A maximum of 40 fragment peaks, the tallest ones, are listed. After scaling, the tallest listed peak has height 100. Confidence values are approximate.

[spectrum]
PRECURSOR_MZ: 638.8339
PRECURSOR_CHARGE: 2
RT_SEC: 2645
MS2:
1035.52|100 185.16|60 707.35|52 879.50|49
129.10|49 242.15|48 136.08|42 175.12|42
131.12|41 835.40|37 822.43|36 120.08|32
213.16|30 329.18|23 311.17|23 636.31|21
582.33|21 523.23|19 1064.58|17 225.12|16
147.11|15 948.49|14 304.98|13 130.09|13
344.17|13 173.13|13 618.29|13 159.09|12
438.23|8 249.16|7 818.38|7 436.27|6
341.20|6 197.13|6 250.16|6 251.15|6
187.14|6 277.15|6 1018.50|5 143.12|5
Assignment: LQSLQALSC[Carbamidomethyl]TR
Conf.: high
Modifications: carbamidomethylation on C9 | Theoretical neutral mass: 1275.6605 Da | Precursor error: -5.7 ppm | Protein match: Tubulin-specific chaperone E (Tbce, Q8CIV8) | Residues: 332-342 | Organism: Mus musculus | Observed mass: 1275.653 Da | Order taken from the database: L1-Q2, S8-T10
Explained peaks: y1 = 175.12, y4 = 523.23, y5 = 636.31, y6 = 707.35, y7 = 835.40, y8 = 948.49, y9 = 1035.52, b2 = 242.15, b3 = 329.18, y7-17 = 818.38, y9-17 = 1018.50, b2-17 = 225.12, b3-18 = 311.17

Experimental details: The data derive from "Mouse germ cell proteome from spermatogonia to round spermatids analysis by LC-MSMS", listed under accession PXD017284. The biological source of the sample is Mus musculus. Proteomic profiling of mouse male germ cells isolated at nine sub-stages of spermatogenesis, from spermatogonia through meiosis to round spermatids. Each sample's peptides were split into five high-pH fractions and each fraction was analysed three times. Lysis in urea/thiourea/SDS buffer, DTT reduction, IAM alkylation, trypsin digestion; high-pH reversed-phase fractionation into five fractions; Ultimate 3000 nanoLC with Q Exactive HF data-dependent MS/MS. Recorded for this sample: material: male germ cells; fraction: fraction 5. Proteins were subjected to digestion with trypsin. Acquired on Q Exactive HF with HCD.